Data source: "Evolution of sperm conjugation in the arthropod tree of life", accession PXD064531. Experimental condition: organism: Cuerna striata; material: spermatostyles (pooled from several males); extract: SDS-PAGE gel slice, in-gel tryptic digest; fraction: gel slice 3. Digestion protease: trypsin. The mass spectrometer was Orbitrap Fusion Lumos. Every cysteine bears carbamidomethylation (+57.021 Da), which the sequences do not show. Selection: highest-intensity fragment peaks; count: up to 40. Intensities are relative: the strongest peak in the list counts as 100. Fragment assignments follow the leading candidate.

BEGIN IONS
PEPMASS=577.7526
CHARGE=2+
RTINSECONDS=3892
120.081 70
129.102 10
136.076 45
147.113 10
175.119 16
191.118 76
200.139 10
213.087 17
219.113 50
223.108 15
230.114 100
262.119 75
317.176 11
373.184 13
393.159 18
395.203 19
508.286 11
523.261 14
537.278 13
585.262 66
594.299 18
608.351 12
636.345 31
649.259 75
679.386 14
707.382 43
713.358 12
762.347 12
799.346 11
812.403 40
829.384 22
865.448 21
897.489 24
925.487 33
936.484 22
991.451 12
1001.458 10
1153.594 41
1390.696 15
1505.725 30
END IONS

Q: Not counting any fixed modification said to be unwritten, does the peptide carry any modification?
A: Yes. Mods: oxidation on M7.

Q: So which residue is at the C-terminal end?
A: R, that is, arginine.

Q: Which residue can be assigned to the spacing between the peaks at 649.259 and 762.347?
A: The two peaks differ by 113.088; this matches leucine or isoleucine (L/I), residue mass 113.084.

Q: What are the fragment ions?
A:
ion	m/z
y1 +R	175.12
y5	649.26
y6 +I	762.35
b2 +FN	262.12
b3 +M	393.16
y3-64	373.18
y5-64	585.26
y7-64	829.38
imm(F)	120.08

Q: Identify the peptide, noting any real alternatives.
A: FNMIPDM[Oxidation]DR - secure, 99%

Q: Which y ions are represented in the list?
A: y1, y5 and y6.

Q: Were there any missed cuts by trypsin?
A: Missed cleavages: none.

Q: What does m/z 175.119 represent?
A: You are looking at y1 at m/z 175.119, which corresponds to the last residue (R), charge 1+.

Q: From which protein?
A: Tektin (g.25433, A0A1B6GWJ6, Cuerna arida), residues 286 to 294.